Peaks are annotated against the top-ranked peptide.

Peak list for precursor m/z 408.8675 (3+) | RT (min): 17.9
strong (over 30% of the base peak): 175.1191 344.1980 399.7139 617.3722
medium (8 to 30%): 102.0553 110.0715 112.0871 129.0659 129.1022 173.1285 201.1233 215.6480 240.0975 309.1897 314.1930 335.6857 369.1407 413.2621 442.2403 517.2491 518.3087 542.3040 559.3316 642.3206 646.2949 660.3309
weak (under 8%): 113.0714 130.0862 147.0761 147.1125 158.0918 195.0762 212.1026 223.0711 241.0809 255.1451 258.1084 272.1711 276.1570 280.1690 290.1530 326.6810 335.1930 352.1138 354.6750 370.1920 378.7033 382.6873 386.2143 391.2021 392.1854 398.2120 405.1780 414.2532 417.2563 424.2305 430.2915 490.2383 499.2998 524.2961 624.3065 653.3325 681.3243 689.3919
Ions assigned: 102.0553 is imm(E), 110.0715 is imm(H), 112.0871 is imm(R-NH3), 158.0918 is y1-NH3, 175.1191 is y1, 255.1451 is y2-NH3, 272.1711 is y2, 290.1530 is b5^2, 354.6750 is b6^2, 386.2143 is y3, 392.1854 is y6^2, 424.2305 is b4-H2O, 442.2403 is b4, 517.2491 is y4, 646.2949 is y5
Match: RSPTHEMNPR
ID confidence: 99%
Not ruled out: -
Formula: C49H81N19O16S; Monoisotopic mass: 1223.5829 Da; Precursor error: -1.8 ppm; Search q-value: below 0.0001; From protein: Opalin (Opalin, Q7M750); Residues: 89-98; Organism: Mus musculus

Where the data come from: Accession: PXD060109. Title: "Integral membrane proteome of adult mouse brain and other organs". Sampled organism(s): Mus musculus. Experimental condition: genotype: wild type; material: forebrain; extract: integral membrane fraction (carbonate-extracted); time: adult. Enzyme: trypsin.